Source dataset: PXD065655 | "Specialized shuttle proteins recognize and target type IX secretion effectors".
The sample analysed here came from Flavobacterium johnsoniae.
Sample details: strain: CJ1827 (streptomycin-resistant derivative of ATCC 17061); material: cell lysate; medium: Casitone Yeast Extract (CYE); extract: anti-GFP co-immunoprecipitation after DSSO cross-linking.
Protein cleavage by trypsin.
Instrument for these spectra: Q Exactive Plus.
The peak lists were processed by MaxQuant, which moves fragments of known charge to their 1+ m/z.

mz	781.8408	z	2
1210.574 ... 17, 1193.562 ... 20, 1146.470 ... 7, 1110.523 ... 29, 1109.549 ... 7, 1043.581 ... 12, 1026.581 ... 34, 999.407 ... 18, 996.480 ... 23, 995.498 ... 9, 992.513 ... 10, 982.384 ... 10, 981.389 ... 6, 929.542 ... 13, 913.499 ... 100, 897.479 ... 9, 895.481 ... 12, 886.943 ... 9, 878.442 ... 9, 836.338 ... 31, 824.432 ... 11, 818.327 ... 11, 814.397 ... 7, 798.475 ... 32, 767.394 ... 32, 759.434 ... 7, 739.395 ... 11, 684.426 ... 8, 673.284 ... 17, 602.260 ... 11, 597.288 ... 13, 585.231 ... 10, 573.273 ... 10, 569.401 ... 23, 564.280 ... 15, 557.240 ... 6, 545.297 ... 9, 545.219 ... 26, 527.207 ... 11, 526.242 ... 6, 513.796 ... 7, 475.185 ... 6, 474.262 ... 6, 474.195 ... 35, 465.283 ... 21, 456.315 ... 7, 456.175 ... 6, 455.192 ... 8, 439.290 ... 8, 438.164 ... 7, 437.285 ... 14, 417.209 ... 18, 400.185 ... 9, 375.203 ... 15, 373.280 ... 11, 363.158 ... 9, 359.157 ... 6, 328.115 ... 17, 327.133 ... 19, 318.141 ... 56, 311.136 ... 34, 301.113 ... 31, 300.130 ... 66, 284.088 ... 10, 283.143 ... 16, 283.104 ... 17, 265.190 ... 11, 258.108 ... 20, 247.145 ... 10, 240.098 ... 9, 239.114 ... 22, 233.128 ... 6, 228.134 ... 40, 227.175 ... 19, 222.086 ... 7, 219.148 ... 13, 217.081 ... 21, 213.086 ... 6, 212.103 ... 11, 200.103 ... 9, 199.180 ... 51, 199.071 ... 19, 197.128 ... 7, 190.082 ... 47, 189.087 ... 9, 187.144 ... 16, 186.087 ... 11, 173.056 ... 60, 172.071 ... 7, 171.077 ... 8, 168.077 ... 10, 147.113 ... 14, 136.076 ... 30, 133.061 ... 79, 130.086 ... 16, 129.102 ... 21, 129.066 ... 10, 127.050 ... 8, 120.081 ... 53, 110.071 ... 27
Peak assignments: 120.081: immonium F | 133.061: y1 | 136.076: immonium Y | 172.071: y2-H2O | 173.056: y2-NH3 | 189.087: a2 | 190.082: y2 | 199.071: b2-H2O | 217.081: b2 | 300.130: y3-H2O | 301.113: y3-NH3 | 318.141: y3 | 328.115: b3-H2O | 359.157: TEQ internal | 375.203: FVQ internal | 400.185: y4-NH3 | 417.209: y4 | 455.192: QYY internal | 456.175: b4-H2O | 527.207: b5-H2O | 545.219: b5 | 564.280: y5 | 573.273: YYFV internal | 602.260: QYYF internal | 673.284: b6 | 818.327: b7-H2O | 836.338: b7 | 981.389: b8-H2O | 982.384: b8-NH3 | 999.407: b8 | 1146.470: b9
Best candidate: DTEQAQYYFVQGN (confidence 99%)
Chemical formula: C69H95N17O25; Precursor mass error: -0.9 ppm; Matched intensity: 40%; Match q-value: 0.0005; From protein: Tetratricopeptide repeat-containing protein (SAMN05444388_105333, A0A1M5PDG3); Position in protein: 56-68; Organism: Flavobacterium johnsoniae; Neutral mass: 1561.667 Da; Cleavage: one end was not made by the enzyme; Order not shown by the fragments: D1-T2, E3-A5